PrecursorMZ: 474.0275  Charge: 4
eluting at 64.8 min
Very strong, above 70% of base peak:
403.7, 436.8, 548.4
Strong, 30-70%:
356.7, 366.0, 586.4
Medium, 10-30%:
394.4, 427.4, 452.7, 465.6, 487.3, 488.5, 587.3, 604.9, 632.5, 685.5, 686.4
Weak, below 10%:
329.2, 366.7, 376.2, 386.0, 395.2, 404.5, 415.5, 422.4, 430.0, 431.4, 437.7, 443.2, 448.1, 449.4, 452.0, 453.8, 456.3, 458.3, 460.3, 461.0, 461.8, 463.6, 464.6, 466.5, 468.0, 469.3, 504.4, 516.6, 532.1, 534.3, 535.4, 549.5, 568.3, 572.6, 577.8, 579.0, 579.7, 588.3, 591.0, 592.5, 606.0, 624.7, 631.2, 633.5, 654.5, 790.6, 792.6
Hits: {"[TMT6plex]-K[TMT6plex]NC[Carbamidomethyl]PHIVVGTPGR": 0.95}
Modifications: a TMT 6/10/11-plex tag on the N-terminus, a TMT 6/10/11-plex tag on K1 and carbamidomethylation on C3
Mass error: -0.6 ppm
Matched intensity: 38%
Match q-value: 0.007
Protein match: Spliceosome RNA helicase DDX39B (DDX39B, Q13838)
Position in protein: 163-175
Species: Homo sapiens
Measured neutral mass: 1892.081 Da
Stretches of unproven order: K1-H5, G9-T10, P11-R13
Peak labels: b5++ = 548.4, b6+++ = 403.7, y6 = 586.4, y7 = 685.5, y5 = 487.3, b6++ = 604.9, y7 13C = 686.4, y5-H2O = 469.3, y3 = 329.2

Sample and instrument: The origin of the sample is Homo sapiens. The proteins underwent trypsin digestion. The measurements used Orbitrap Fusion as the mass spectrometer and CID for fragmentation. Low-resolution MS/MS; allow 0.5 m/z on fragment masses.